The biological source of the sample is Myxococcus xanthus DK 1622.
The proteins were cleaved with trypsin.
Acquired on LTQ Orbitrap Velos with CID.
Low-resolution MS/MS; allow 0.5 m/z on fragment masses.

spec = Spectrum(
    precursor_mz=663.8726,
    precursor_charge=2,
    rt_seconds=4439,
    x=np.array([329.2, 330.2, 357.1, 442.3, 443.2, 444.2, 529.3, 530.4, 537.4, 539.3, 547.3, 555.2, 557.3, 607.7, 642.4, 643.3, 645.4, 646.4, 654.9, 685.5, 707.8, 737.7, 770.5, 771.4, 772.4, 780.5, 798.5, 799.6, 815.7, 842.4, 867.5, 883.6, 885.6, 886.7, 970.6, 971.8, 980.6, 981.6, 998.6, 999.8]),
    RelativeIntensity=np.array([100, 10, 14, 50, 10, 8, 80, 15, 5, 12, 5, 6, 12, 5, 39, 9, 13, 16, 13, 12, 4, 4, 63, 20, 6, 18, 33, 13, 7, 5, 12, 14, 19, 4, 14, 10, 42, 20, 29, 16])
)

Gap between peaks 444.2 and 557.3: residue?
It works out to 113.1, which fits leucine or isoleucine (L/I) (residue mass 113.1).

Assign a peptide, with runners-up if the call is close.
LGADSIQISLPGR
Match confidence: 99%

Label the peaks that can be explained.
329.2: y3+ +PGR, 442.3: y4+ +L, 529.3: y5+ +S, 642.4: y6+ +I, 770.5: y7+ +Q, 883.6: y8+ +I, 970.6: y9+ +S, 357.1: b4+, 444.2: b5+ +S, 557.3: b6+ +I, 685.5: b7+ +Q, 798.5: b8+ +I, 885.6: b9+ +S, 998.6: b10+ +L, 539.3: b6-H2O+, 780.5: b8-H2O+, 867.5: b9-H2O+, 980.6: b10-H2O+, 654.9: prec-H2O++, 443.2: y4+ 13C, 530.4: y5+ 13C, 643.3: y6+ 13C, 771.4: y7+ 13C, 799.6: b8+ 13C, 886.7: b9+ 13C, 971.8: y9+ 13C

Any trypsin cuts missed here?
It has none.